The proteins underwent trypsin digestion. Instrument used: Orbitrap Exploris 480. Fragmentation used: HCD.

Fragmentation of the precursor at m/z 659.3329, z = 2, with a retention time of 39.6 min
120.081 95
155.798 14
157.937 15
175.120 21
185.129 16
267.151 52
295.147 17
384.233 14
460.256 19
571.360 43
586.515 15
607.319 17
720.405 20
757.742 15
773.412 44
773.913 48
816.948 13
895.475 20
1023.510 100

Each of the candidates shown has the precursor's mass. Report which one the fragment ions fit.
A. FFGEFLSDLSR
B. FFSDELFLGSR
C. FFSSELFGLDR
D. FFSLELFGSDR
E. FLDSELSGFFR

The answer is C, FFSSELFGLDR.

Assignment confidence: 0.99
Peak annotations: 175.120 = y1+, 460.256 = y4+, 607.319 = y5+, 720.405 = y6+, 1023.510 = y9+, 295.147 = b2+, 267.151 = a2+, 120.081 = F immonium